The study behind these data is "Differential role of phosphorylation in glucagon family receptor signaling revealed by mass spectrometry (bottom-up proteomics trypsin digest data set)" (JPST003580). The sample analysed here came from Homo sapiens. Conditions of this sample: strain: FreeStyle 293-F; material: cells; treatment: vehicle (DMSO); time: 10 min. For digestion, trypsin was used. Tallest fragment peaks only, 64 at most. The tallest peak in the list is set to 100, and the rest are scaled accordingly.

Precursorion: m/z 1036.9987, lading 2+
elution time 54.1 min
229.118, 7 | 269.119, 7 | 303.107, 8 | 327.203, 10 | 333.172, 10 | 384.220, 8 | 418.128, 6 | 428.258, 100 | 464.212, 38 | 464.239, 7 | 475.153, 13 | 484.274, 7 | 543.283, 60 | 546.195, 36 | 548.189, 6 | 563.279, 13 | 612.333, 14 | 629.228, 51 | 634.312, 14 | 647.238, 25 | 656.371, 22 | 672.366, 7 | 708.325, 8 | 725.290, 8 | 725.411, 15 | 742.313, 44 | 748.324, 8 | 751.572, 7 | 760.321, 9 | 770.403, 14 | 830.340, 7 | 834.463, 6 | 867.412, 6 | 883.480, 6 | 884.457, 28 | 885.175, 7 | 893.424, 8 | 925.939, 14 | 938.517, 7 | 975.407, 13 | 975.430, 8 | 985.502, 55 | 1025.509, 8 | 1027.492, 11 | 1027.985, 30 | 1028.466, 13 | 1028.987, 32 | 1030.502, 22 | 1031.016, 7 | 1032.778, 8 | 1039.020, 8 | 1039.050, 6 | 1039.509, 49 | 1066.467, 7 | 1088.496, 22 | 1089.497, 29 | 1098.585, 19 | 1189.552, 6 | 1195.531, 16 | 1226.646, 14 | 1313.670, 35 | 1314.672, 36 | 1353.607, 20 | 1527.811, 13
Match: (cam)-AC(cam)ADATLSQITNNIDPVGR, probability 0.80; AC(cam)AD(cam)ATLSQITNNIDPVGR, probability 0.10
Taxon: Homo sapiens
Neutral mass: 2071.983 Da
Identified fragments, assuming the first: y4 (428.258), y5 (543.283), y6 (656.371), y7 (770.403), y8 (884.457), y9 (985.502), y10 (1098.585), y11 (1226.646), y12 (1313.670), y14 (1527.811), b4 (475.153), b5 (546.195), b6 (647.238), b7 (760.321), b9 (975.430), b10 (1088.496), b11 (1189.552), y8-NH3 (867.412), b6-H2O (629.228), b7-H2O (742.313), precursor-H2O(2+) (1027.985), precursor-NH3(2+) (1028.466), ID internal (229.118), b10 iso1 (1089.497), y12 iso1 (1314.672)